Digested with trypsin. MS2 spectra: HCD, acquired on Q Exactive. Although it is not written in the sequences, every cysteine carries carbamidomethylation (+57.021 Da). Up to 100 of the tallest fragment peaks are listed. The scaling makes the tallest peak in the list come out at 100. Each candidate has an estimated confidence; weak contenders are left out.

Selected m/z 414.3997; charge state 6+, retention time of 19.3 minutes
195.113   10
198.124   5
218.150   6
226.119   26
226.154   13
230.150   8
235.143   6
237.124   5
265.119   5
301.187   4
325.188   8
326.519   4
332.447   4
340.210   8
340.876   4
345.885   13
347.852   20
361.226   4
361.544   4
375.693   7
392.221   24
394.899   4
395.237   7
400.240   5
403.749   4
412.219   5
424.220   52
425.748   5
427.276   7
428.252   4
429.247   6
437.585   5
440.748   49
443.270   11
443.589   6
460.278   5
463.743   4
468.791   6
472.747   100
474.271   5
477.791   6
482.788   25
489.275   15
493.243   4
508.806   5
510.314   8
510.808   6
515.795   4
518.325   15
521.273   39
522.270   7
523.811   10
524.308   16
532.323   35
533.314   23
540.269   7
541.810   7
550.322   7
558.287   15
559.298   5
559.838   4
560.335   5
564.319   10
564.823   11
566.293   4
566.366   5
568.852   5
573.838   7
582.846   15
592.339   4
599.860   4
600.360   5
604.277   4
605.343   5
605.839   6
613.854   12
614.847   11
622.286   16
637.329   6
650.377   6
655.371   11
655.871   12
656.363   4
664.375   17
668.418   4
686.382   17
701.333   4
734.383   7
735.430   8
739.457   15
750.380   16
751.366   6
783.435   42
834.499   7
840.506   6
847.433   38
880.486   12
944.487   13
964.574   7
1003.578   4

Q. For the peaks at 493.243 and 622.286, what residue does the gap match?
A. The gap equals 129.043 and corresponds to glutamate (E), which has a residue mass of 129.043.

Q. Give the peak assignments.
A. 218.150 -> y2+ | 493.243 -> y4+ | 622.286 -> y5+ | 750.380 -> y6+ | 375.693 -> y6++ | 847.433 -> y7+ | 424.220 -> y7++ | 944.487 -> y8+ | 472.747 -> y8++ | 521.273 -> y9++ | 347.852 -> y9+++ | 230.150 -> b2+ | 443.270 -> b4+ | 668.418 -> b6+ | 739.457 -> b7+ | 964.574 -> b9+ | 482.788 -> b9++ | 532.323 -> b10++ | 613.854 -> b11++ | 664.375 -> b12++ | 301.187 -> y3-CH4SO+ | 429.247 -> y4-CH4SO+ | 558.287 -> y5-CH4SO+ | 604.277 -> y5-H2O+ | 686.382 -> y6-CH4SO+ | 783.435 -> y7-CH4SO+ | 392.221 -> y7-CH4SO++ | 880.486 -> y8-CH4SO+ | 440.748 -> y8-CH4SO++ | 463.743 -> y8-H2O++ | 489.275 -> y9-CH4SO++ | 361.226 -> b7-H2O++ | 474.271 -> b9-NH3++ | 523.811 -> b10-NH3++ | 605.343 -> b11-NH3++ | 655.371 -> b12-H2O++ | 195.113 -> internal-PP | 198.124 -> internal-PQ-CO | 226.119 -> internal-PQ | 226.154 -> internal-PK | 237.124 -> internal-YT-CO | 265.119 -> internal-YT | 325.188 -> internal-PQV | 701.333 -> internal-PKEQM(ox)A | 605.839 -> b11-NH3++ isotope | 655.871 -> b12-H2O++ isotope

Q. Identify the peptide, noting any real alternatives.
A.
  TKGRPKAPQVYTIPPPKEQM(ox)AK	0.99